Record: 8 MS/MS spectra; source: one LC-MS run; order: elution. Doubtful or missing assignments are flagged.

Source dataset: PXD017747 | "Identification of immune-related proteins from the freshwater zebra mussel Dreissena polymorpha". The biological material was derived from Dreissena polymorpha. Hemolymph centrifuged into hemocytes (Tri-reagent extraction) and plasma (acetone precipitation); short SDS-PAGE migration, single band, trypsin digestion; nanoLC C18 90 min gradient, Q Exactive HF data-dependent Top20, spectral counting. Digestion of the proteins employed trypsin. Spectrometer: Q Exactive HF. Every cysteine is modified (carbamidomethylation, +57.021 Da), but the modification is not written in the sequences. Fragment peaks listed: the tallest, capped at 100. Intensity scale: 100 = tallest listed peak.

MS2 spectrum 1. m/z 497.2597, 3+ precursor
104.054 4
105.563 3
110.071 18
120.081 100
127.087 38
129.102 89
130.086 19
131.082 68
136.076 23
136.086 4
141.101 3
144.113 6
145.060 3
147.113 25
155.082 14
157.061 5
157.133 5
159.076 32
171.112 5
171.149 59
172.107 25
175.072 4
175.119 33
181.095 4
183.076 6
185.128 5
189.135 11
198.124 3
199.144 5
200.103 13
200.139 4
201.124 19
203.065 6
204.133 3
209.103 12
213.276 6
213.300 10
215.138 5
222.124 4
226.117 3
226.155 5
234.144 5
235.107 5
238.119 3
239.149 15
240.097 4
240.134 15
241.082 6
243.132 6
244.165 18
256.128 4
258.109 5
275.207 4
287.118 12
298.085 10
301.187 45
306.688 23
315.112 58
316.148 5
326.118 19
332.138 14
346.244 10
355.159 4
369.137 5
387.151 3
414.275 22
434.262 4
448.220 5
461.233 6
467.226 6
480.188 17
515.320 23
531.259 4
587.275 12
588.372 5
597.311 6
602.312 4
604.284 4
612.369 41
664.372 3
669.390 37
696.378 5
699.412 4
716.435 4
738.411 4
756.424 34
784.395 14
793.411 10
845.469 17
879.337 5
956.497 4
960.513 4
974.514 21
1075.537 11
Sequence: SAQKN(deam)GFSGPTLGPK, 98%
PTMs: deamidation on N5; Mass error: +0.0 ppm; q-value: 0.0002; Organism: Dreissena polymorpha
Peak labels: 120.081 is immonium F | 129.102 is y1-18 | 131.082 is a2 | 301.187 is y3 | 612.369 is y6 | 669.390 is y7 | 756.424 is y8 | 159.076 is b2 | 147.113 is y1 | 515.320 is y5 | 306.688 is y6^2 | 414.275 is y4 | 130.086 is y1-17 | 244.165 is y2 | 587.275 is b6 | 1075.537 is y11 | 226.155 is y2-18 | 448.220 is internal KN(deam)GF | 256.128 is internal GPT | 738.411 is y8-18 | 602.312 is y12^2 | 960.513 is y10 | 238.119 is internal GPT-18

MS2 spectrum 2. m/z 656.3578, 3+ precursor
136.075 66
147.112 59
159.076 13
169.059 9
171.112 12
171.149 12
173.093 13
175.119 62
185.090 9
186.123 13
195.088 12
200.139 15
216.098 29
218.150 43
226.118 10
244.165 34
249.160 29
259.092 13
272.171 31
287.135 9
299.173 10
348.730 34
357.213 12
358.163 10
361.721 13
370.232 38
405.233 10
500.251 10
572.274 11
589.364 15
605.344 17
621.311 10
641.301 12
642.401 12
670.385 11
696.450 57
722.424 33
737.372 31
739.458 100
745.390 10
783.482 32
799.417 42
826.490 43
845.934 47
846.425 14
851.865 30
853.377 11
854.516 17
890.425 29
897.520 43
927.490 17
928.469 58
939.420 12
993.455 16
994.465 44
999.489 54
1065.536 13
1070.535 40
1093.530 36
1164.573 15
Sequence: KLDEIAEEAAASPAK(carb)KPR, 55%; alternatively KLDEIAEEAAASPAKK(carb)PR, 35%
Same sequence; the site is what is uncertain.
Organism: Dreissena polymorpha
Peak labels under the best match: 739.458 is y6 | 175.119 is y1 | 928.469 is b8 | 999.489 is b9 | 897.520 is y8 | 826.490 is y7 | 799.417 is b7 | 1070.535 is b10 | 370.232 is y6^2 | 722.424 is y6-17 | 272.171 is y2 | 361.721 is y6-17^2 | 642.401 is y5 | 357.213 is b3 | 670.385 is b6 | 500.251 is b9^2 | 405.233 is y7-17^2 | 358.163 is internal LDE

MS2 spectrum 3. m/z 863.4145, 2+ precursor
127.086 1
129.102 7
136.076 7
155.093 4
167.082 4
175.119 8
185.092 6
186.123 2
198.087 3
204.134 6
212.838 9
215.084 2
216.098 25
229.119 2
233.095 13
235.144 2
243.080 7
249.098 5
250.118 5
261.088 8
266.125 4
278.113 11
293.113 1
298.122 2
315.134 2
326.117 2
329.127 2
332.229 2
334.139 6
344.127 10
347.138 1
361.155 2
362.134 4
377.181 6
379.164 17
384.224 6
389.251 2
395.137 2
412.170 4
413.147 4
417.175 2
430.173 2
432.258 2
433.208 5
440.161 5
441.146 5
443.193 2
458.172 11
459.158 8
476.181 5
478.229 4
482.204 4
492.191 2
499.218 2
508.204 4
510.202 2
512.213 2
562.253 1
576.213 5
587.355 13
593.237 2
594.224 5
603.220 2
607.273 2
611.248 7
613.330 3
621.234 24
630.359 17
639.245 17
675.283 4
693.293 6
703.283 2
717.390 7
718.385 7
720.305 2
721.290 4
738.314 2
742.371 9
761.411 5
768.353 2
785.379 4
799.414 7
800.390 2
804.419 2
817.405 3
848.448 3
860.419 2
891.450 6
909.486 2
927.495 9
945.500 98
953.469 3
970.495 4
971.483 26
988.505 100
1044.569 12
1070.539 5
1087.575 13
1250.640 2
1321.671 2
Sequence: EMTNYVPSSSPTGK(carb)GK, 75%
Peak labels: 988.505 is y10 | 971.483 is y10-17 | 216.098 is internal TN | 621.234 is b5-18 | 379.164 is internal TNY | 639.245 is b5 | 630.359 is y6 | 233.095 is a2 | 1087.575 is y11 | 278.113 is internal NY | 458.172 is b4-18 | 344.127 is b3-18 | 459.158 is b4-17 | 261.088 is b2 | 136.076 is immonium Y | 129.102 is y1-18 | 717.390 is y7 | 243.080 is b2-18 | 611.248 is a5 | 334.139 is a3 | 891.450 is y9 | 377.181 is internal NYV | 204.134 is y2 | 185.092 is internal PS | 250.118 is internal NY-28 | 1070.539 is y11-17 | 476.181 is b4 | 721.290 is b6-17 | 167.082 is internal PS-18 | 362.134 is b3 | 478.229 is internal TNYV | 970.495 is y10-18 | 198.087 is internal TN-18 | 613.330 is y6-17 | 804.419 is y8 | 738.314 is b6 | 510.202 is internal MTNY | 432.258 is y4 | 720.305 is b6-18 | 1250.640 is y12 | 186.123 is y2-18 | 329.127 is internal MTN-18 | 347.138 is internal MTN

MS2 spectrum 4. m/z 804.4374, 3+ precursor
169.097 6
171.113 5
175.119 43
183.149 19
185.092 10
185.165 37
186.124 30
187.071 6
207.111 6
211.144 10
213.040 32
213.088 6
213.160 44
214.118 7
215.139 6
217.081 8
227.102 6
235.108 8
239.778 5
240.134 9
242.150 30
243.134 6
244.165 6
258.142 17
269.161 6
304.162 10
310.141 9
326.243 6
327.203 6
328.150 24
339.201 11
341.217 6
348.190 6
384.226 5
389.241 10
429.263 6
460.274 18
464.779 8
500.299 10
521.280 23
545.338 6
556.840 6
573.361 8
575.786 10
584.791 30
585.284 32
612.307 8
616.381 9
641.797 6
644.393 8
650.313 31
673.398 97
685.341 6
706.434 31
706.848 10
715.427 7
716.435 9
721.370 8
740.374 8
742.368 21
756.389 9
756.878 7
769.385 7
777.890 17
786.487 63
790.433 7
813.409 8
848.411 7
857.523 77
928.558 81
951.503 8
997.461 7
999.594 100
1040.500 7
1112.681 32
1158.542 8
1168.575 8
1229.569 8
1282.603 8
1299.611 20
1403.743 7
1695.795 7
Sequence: KPASHPK(carb)YSEMIAAALGALKER, 80%; alternatively K(carb)PASHPKYSEMIAAALGALKER, 5%
Same sequence; the site is what is uncertain.
Peak labels under the best match: 999.594 is y10 | 673.398 is y6 | 928.558 is y9 | 857.523 is y8 | 786.487 is y7 | 175.119 is y1 | 1112.681 is y11 | 650.313 is b11^2 | 584.791 is b10^2 | 242.150 is internal ALG | 521.280 is b5 | 742.368 is b13^2 | 1299.611 is b11 | 777.890 is b14^2 | 258.142 is internal KE | 500.299 is y10^2 | 575.786 is b10-18^2 | 706.848 is b12^2 | 304.162 is y2 | 616.381 is y5 | 240.134 is internal KE-18 | 1168.575 is b10 | 217.081 is internal SE | 1282.603 is b11-17 | 464.779 is y9^2 | 813.409 is b15^2 | 214.118 is internal AAA | 769.385 is b14-17^2 | 327.203 is internal IAAA | 556.840 is y11^2 | 641.797 is b11-17^2 | 545.338 is y4 | 169.097 is internal PA | 269.161 is internal PK(carb) | 429.263 is y8^2 | 384.226 is b4 | 171.113 is internal LG

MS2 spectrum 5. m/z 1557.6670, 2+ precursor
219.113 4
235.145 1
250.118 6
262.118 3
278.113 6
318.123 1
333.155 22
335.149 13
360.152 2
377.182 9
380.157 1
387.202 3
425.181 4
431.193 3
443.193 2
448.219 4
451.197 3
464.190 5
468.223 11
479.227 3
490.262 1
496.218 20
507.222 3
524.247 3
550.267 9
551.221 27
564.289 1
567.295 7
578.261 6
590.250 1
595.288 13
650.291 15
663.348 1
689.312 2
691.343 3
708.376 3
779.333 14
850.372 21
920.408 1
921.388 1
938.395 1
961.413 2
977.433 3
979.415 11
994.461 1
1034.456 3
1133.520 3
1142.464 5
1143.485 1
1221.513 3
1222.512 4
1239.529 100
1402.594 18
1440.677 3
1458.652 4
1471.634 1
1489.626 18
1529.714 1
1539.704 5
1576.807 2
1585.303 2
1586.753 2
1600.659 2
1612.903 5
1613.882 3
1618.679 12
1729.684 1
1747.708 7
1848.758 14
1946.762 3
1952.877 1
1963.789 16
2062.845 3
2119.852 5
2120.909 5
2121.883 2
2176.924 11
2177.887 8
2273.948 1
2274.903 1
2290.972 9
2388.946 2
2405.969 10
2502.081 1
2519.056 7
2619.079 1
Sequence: AFNYVIDNGGVDTEESYPYEAEVSECR picked at isotope +1, 99%
PTMs: only the fixed ones; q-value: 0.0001
Peak labels: 1239.529 is y10 | 551.221 is y4 | 333.155 is b3 | 850.372 is y7 | 496.218 is b4 | 1489.626 is y12 | 1402.594 is y11 | 1963.789 is y16 | 650.291 is y5 | 779.333 is y6 | 1848.758 is y15 | 335.149 is y2 | 595.288 is b5 | 1618.679 is y13 | 468.223 is a4 | 979.415 is y8 | 2405.969 is y21 | 377.182 is internal NYV | 567.295 is a5 | 2519.056 is y22 | 1747.708 is y14 | 578.261 is b5-17 | 250.118 is internal NY-28 | 278.113 is internal NY | 464.190 is y3 | 219.113 is b2 | 1222.512 is y10-17 | 425.181 is internal FNY | 262.118 is internal FN | 1221.513 is y10-18 | 708.376 is b6 | 1034.456 is b10-17 | 1133.520 is b11-17 | 977.433 is b9-17 | 524.247 is internal FNYV | 2062.845 is y17 | 691.343 is b6-17 | 1946.762 is y16-17 | 689.312 is internal PYEAEV | 2388.946 is y21-17 | 1600.659 is y13-18 | 994.461 is b9 | 920.408 is b8-17 | 1729.684 is y14-18 | 490.262 is internal NYVI | 318.123 is y2-17

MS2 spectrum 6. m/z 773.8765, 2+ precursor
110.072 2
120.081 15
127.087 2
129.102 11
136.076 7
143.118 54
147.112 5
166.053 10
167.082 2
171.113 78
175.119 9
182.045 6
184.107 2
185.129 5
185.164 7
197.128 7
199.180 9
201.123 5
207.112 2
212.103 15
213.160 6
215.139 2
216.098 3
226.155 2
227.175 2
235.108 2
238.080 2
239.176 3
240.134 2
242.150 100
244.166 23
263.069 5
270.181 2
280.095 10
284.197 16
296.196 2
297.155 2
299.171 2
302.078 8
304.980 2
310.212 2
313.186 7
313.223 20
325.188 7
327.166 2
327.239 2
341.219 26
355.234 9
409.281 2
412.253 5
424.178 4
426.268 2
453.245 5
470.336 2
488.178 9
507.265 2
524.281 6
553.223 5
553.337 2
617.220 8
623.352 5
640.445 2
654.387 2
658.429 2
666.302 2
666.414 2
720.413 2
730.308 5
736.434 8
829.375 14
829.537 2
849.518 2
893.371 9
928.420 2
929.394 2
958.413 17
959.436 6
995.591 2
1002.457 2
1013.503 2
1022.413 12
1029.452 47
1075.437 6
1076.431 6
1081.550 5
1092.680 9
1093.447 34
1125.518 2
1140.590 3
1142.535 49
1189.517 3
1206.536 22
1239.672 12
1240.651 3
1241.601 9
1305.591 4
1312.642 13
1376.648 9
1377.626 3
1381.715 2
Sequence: AVAVIAEYLESVNM(ox) and a sodium ion in place of a proton (+21.982 Da), position not fixed by the fragments, 90%
Organism: Dreissena polymorpha
Peak labels: 242.150 is b3 | 171.113 is b2 | 143.118 is a2 | 1142.535 is y10-64 | 1029.452 is y9-64 | 1093.447 is y9 | 341.219 is b4 | 1206.536 is y10 | 313.223 is a4 | 958.413 is y8-64 | 284.197 is internal AVI | 829.375 is y7-64 | 1312.642 is y12-64 | 1022.413 is y8 | 166.053 is y1 | 280.095 is y2 | 1241.601 is y11-64 | 893.371 is y7 | 1376.648 is y12 | 355.234 is internal AVIA | 617.220 is y5 | 136.076 is immonium Y | 185.164 is internal VI-28 | 1076.431 is y9-17 | 213.160 is internal VI | 1075.437 is y9-18 | 553.223 is y5-64 | 185.129 is internal IA | 730.308 is y6 | 263.069 is y2-17 | 1081.550 is b10 | 1305.591 is y11 | 216.098 is y2-64 | 1189.517 is y10-17 | 270.181 is internal VAV | 1381.715 is b13 | 654.387 is b7

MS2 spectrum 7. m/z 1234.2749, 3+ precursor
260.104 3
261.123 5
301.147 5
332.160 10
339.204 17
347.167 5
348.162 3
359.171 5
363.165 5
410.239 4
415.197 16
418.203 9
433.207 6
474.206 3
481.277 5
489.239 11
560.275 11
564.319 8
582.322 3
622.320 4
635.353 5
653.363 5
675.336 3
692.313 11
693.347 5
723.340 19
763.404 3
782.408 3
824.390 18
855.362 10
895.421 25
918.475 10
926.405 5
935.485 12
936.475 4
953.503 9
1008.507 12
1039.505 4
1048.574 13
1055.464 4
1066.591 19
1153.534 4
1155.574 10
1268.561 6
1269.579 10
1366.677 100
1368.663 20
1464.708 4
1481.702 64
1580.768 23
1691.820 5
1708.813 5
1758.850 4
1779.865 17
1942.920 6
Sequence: QATPLQAATALPYATMQYAQVDPNFLATYAAADGR picked at isotope +1, 85%; alternatively QATPLQAATALPYATMQ(deam)YAQVDPNFLATYAAADGR, 15%
Either deamidation, or the instrument picked a heavier isotope.
PTMs: none; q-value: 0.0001; Organism: Dreissena polymorpha
Peak labels under the best match: 1366.677 is y13 | 1481.702 is y14 | 895.421 is y9 | 1580.768 is y15 | 1066.591 is b11 | 723.340 is y7 | 824.390 is y8 | 1779.865 is y17 | 339.204 is internal PLQ | 1048.574 is b11-18 | 1008.507 is y10 | 935.485 is b10-18 | 489.239 is y5 | 560.275 is y6 | 332.160 is internal PYA | 1155.574 is y11 | 418.203 is y4 | 953.503 is b10 | 433.207 is internal PYAT | 1942.920 is y18 | 1708.813 is y16 | 481.277 is internal PLQAA | 693.347 is b7-17 | 363.165 is internal QYA | 301.147 is b3 | 347.167 is y3 | 359.171 is internal PNF | 261.123 is internal PY | 1691.820 is y16-17 | 410.239 is internal PLQA | 936.475 is b10-17 | 622.320 is b6-17 | 763.404 is b8-18 | 582.322 is internal PLQAAT | 675.336 is y13-17^2 | 260.104 is internal MQ

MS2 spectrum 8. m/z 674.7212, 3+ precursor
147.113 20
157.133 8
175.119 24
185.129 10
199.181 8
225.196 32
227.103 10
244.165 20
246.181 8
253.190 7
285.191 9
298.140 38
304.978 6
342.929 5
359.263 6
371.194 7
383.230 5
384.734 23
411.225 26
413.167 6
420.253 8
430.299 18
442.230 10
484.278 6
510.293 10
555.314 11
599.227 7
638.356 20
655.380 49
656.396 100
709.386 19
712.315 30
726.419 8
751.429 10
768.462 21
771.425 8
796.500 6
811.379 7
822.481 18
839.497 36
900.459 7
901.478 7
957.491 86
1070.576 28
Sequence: (carb)-LKIDAALAILGEDPEALVK, 60%; alternatively LK(carb)IDAALAILGEDPEALVK, 25%
Same sequence; the site is what is uncertain.
Organism: Dreissena polymorpha
Peak labels under the best match: 656.396 is y6 | 957.491 is y9 | 655.380 is b6 | 298.140 is internal PEA | 839.497 is b8 | 1070.576 is y10 | 411.225 is internal PEAL | 384.734 is b7^2 | 768.462 is b7 | 147.113 is y1 | 638.356 is b6-17 | 822.481 is b8-17 | 430.299 is y4 | 751.429 is b7-17 | 510.293 is internal PEALV | 227.103 is internal PE | 185.129 is internal AL | 442.230 is y8-17^2 | 285.191 is b2 | 157.133 is internal AL-28 | 420.253 is b8^2 | 771.425 is y7 | 246.181 is y2 | 900.459 is y8 | 371.194 is internal IDAA | 359.263 is y3 | 413.167 is internal DPEA